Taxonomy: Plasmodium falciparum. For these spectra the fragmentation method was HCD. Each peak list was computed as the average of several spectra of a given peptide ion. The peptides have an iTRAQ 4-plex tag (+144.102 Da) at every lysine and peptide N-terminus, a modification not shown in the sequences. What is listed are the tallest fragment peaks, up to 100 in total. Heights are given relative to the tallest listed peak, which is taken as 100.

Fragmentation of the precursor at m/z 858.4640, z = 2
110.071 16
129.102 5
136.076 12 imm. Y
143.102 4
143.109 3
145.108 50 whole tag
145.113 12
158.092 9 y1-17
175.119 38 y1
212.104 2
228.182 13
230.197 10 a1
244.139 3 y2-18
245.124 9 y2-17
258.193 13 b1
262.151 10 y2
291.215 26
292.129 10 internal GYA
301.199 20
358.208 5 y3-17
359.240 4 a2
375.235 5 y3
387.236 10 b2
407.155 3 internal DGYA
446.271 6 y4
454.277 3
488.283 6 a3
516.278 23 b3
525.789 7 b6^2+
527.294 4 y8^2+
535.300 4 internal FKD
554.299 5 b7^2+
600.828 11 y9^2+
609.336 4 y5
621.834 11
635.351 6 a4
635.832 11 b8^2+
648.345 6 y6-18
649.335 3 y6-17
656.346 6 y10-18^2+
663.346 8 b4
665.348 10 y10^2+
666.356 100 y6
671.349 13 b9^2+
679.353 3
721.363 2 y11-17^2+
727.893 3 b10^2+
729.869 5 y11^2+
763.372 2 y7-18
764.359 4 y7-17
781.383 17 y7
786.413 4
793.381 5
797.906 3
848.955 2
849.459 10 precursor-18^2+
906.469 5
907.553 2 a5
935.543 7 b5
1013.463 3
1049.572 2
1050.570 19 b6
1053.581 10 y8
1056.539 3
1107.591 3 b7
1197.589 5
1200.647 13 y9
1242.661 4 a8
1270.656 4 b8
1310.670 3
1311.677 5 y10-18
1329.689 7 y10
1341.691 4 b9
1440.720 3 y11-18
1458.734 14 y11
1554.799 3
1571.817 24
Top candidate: IEEFKDGYALSR
Match probability: 0.99
Molecular formula: C72[13C]6H122N18[15N]2O23 | Explained intensity: 76% | Bonds covered: 11 of 11 | Order not fixed by the main ion series: none